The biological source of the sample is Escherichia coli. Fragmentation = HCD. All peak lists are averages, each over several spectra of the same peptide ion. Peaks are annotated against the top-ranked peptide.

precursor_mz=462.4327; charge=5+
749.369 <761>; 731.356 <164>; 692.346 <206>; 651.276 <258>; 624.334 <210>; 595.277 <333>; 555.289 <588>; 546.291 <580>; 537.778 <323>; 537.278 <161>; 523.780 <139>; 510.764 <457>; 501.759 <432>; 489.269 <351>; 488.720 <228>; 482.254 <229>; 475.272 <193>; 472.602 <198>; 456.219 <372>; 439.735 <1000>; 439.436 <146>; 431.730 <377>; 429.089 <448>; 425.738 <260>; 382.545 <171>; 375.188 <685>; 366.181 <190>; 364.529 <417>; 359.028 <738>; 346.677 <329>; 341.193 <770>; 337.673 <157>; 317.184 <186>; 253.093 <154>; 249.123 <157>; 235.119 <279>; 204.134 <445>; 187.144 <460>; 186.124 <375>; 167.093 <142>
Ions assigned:
y2 +GK 204.13
y3 +H 341.19
y4 +D 456.22
y5 +V 555.29
y6 +H 692.35
y6^2 346.68
y7 +G 749.37
y7^2 375.19
y8^2 +I 431.73
y9^2 +T 482.25
y10^2 +G 510.76
b7^2 488.72
b9^2 +VN 595.28
y2-H2O 186.12
y5-H2O 537.28
y6-H2O^2 337.67
y7-H2O 731.36
y7-H2O^2 366.18
y10-H2O^2 501.76
b7-H3PO4^2 439.74
b8-H3PO4^2 489.27
b9-H3PO4^2 546.29
b11-H3PO4^2 624.33
a2 249.12
int. PH 235.12
int. DH 253.09
First choice: FERT(ph)KPHVNVGTIGHVDHGK
How sure: 99%
Modified residues: phosphorylation on T4
Formula: C98H155N32O31P
Calculated mass: 2307.1274 Da
Share of listed intensity explained: 71%
Bonds covered: 11 of 19
Residues the ladder does not order: F1-H7, V8-N9, G19-K20